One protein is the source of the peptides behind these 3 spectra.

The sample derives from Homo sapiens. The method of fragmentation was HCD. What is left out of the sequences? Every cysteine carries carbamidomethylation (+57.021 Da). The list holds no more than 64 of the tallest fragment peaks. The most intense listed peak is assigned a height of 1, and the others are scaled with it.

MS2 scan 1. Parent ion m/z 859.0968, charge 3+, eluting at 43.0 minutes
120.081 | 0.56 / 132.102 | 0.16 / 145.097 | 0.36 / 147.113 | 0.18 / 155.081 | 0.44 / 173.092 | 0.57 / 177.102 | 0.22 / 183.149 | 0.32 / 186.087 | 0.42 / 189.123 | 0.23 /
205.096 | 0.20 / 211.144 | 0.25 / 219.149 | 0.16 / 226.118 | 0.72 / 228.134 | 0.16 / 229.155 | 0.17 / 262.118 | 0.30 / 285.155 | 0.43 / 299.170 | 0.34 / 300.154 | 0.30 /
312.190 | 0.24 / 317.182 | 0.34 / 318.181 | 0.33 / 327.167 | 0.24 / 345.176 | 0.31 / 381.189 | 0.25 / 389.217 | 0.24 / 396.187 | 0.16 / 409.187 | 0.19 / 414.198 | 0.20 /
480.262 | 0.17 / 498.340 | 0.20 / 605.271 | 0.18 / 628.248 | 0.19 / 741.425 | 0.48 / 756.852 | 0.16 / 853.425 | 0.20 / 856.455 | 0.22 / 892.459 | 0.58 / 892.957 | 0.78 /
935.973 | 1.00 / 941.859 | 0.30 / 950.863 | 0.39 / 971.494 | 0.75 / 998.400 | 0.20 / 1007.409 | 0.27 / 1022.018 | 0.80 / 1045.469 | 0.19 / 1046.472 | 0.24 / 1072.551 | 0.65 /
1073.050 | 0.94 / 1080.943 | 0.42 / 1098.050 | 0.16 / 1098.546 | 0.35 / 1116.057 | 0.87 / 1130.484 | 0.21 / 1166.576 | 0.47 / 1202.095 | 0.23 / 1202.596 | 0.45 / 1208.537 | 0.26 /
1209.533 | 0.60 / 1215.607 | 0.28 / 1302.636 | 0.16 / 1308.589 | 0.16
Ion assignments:
* 132.102 = y1
* 229.155 = y2
* 498.340 = y4
* 741.425 = y7
* 856.455 = y8
* 1098.546 = y11
* 1302.636 = y13
* 892.459 = y17²⁺
* 935.973 = y18²⁺
* 971.494 = y19²⁺
* 1022.018 = y20²⁺
* 1072.551 = y21²⁺
* 1116.057 = y22²⁺
* 1166.576 = y23²⁺
* 1202.095 = y24²⁺
* 173.092 = b2
* 345.176 = b4
* 211.144 = y2-H2O
* 155.081 = b2-H2O
* 226.118 = b3-H2O
* 327.167 = b4-H2O
* 414.198 = b5-H2O
* 145.097 = a2
* 317.182 = a4
* 853.425 = parent-NH3³⁺
* 177.102 = int(GF-CO)
* 186.087 = int(GQ)
* 205.096 = int(GF)
* 262.118 = int(GFG)
* 300.154 = int(GEL)
* 120.081 = F immonium
* 892.957 = y17²⁺ M+1
* 1073.050 = y21²⁺ M+1
* 1202.596 = y24²⁺ M+1
Plausible peptides:
- ATATSTTASPLRDGFGGQDGGELRPL 99%

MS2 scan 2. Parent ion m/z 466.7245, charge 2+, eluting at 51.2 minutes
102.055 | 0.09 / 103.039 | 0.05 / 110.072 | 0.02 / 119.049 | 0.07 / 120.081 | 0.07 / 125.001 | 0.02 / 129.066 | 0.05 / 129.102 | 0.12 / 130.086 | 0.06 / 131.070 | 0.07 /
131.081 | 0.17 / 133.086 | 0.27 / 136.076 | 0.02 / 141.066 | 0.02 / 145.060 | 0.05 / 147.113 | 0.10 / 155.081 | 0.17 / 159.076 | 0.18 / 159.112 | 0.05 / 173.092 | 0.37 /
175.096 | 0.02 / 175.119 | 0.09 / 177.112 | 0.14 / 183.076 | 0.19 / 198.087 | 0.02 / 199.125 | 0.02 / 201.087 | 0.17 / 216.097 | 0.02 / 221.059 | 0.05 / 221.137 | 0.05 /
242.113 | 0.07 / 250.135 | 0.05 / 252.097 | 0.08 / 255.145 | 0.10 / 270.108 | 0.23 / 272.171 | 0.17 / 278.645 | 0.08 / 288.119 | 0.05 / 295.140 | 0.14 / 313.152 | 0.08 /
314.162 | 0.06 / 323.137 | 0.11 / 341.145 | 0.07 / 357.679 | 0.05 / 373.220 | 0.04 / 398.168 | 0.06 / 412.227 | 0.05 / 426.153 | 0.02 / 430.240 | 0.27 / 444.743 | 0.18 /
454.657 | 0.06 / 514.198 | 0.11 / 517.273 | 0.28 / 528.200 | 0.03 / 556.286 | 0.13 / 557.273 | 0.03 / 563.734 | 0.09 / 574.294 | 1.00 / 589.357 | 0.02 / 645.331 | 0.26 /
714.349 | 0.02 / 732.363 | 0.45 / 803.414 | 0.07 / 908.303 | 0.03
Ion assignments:
* 175.119 = y1
* 272.171 = y2
* 373.220 = y3
* 430.240 = y4
* 517.273 = y5
* 574.294 = y6
* 645.331 = y7
* 732.363 = y8
* 201.087 = b2
* 288.119 = b3
* 255.145 = y2-NH3
* 412.227 = y4-H2O
* 250.135 = y5-H2O²⁺
* 556.286 = y6-H2O
* 557.273 = y6-NH3
* 278.645 = y6-H2O²⁺
* 314.162 = y7-H2O²⁺
* 714.349 = y8-H2O
* 357.679 = y8-H2O²⁺
* 183.076 = b2-H2O
* 270.108 = b3-H2O
* 341.145 = b4-H2O
* 398.168 = b5-H2O
* 102.055 = a1
* 173.092 = a2
* 129.066 = int(AG)
* 131.081 = int(AS-CO)
* 141.066 = int(AS-H2O)
* 145.060 = int(GS)
* 159.076 = int(AS)
* 198.087 = int(SAG-H2O)
* 216.097 = int(SAG)
Plausible peptides:
- EASAGSGTPR 99%

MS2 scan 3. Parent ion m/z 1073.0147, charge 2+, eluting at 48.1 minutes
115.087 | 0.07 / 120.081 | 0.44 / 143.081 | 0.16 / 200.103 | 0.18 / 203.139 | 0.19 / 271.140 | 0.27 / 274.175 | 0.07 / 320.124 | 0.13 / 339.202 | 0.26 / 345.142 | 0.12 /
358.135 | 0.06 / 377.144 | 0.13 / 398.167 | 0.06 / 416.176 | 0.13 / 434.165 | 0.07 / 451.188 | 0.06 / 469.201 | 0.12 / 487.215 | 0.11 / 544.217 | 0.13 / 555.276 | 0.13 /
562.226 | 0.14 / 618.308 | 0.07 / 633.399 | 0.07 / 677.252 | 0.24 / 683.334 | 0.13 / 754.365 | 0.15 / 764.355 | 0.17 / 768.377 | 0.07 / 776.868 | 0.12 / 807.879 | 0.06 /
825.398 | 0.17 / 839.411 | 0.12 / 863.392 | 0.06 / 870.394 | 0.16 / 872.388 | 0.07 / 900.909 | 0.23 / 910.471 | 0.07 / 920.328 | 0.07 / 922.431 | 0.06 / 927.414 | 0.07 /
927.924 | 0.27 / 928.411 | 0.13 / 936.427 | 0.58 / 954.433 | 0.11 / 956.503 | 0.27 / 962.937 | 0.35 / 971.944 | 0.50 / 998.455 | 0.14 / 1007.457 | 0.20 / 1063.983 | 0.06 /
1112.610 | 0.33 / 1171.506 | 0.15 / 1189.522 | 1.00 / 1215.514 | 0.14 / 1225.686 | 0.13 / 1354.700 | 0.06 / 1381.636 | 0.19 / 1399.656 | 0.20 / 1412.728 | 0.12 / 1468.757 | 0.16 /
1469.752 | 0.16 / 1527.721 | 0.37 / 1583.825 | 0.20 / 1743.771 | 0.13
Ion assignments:
* 203.139 = y2
* 274.175 = y3
* 618.308 = y7
* 956.503 = y10
* 1112.610 = y11
* 1225.686 = y12
* 1468.757 = y15
* 320.124 = b3
* 377.144 = b4
* 434.165 = b5
* 562.226 = b6
* 677.252 = b7
* 920.328 = b10
* 1189.522 = b12
* 1399.656 = b14
* 1527.721 = b15
* 764.355 = b15²⁺
* 807.879 = b16²⁺
* 1743.771 = b17
* 872.388 = b17²⁺
* 900.909 = b18²⁺
* 936.427 = b19²⁺
* 971.944 = b20²⁺
* 1007.457 = b21²⁺
* 544.217 = b6-H2O
* 1171.506 = b12-H2O
* 1381.636 = b14-H2O
* 863.392 = b17-H2O²⁺
* 927.414 = b19-H2O²⁺
* 927.924 = b19-NH3²⁺
* 962.937 = b20-H2O²⁺
* 998.455 = b21-H2O²⁺
* 115.087 = int(AA-CO)
* 143.081 = int(AA)
* 200.103 = int(GAA)
* 271.140 = int(GAAA)
* 339.202 = int(PLQ)
* 345.142 = int(QSE)
* 358.135 = int(GGQD)
* 555.276 = int(PLQSE)
* 120.081 = F immonium
* 1469.752 = y15 M+1
Plausible peptides:
- DGFGGQDGGELRPLQSEGAAAL 99%

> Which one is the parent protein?
Prolyl hydroxylase EGLN2 (EGLN2, Q96KS0).

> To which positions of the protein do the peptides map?
EASAGSGTPR (56-65), ATATSTTASPLRDGFGGQDGGELRPL (66-91), DGFGGQDGGELRPLQSEGAAAL (78-99).

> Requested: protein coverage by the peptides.
A total of 44 of 407 residues (11%).